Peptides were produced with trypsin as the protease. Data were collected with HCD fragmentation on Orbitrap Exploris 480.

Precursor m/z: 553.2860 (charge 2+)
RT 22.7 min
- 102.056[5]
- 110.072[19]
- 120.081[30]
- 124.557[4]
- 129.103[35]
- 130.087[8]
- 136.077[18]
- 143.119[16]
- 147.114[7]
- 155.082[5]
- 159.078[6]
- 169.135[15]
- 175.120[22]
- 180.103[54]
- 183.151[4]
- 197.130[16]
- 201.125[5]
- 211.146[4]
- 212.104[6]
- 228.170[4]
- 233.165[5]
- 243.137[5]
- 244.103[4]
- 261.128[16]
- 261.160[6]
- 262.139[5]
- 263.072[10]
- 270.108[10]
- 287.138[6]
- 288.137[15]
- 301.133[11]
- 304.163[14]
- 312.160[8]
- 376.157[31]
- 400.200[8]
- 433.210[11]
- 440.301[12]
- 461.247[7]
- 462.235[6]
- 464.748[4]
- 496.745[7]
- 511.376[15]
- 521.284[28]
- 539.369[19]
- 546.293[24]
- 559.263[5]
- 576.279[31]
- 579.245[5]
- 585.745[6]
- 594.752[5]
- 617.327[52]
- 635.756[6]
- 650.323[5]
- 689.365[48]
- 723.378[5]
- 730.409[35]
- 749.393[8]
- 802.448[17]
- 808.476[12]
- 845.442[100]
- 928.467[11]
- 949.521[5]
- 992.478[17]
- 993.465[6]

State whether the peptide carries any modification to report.
Yes, namely oxidation on M2.

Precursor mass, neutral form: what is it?
1104.557 Da [(m/z − 1.00728) × 2].

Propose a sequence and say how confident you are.
LM(+15.99)DLALEER - very high, 99%

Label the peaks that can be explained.
E immonium = 102.06; y1 = 175.12; b2-CH4SO = 197.13; b2 = 261.13; y2-NH3 = 287.14; y2 = 304.16; b3-CH4SO = 312.16; b3 = 376.16; y3 = 433.21; y8++ = 496.75; precursor-CH4SO++ = 521.28; y4 = 546.29; y5 = 617.33; y6 = 730.41; y7 = 845.44; y8 = 992.48

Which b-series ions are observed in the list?
b2 and b3.

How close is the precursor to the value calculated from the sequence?
The m/z calculates to 553.2815, so the error is +8.1 ppm.